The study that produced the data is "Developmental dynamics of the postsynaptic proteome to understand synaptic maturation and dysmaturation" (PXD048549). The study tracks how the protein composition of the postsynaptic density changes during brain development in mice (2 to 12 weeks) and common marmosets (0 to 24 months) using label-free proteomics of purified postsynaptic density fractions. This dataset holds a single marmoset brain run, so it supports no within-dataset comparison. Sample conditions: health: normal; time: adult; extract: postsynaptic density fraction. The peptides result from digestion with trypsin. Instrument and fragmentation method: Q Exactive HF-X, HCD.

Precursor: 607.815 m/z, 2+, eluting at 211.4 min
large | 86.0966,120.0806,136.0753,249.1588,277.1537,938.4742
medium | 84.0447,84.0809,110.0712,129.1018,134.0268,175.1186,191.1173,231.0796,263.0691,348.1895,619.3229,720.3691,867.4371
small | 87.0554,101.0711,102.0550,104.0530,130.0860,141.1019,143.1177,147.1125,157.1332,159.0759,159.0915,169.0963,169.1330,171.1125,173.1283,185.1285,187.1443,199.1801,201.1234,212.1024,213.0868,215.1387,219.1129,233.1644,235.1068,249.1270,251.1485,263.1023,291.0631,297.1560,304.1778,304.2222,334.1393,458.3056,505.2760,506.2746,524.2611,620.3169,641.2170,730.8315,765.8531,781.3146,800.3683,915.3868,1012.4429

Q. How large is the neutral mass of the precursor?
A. In daltons, 1213.615, from (m/z − 1.00728) × 2.

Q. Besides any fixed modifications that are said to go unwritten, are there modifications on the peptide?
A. Yep: carboxymethylation on C6.

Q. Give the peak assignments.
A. 136.0753 Y immonium, 86.0966 L/I immonium, 249.1588 a(2), 938.4742 y(8), 120.0806 F immonium, 277.1537 b(2), 720.3691 y(6), 175.1186 y(1), 867.4371 y(7), 191.1173 int AF-28, 263.0691 int TC[+58.0055], 348.1895 b(3), 619.3229 y(5), 219.1129 int AF, 143.1177 int GL-28, 458.3056 y(4), 185.1285 int LA, 171.1125 int GL, 157.1332 int LA-28

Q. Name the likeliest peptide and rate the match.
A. {"YLAFTC[+58.0055]GLIR": "very high"}

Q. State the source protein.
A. Trafficking protein particle complex subunit 6B (Trappc6b, Q9D289, Mus musculus), residues 118 to 127; it is shared, with other genes numbering 1.

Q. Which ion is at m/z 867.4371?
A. Peak m/z 867.4371 -> y(7): the last 7 residues (FTCGLIR), charge 1+.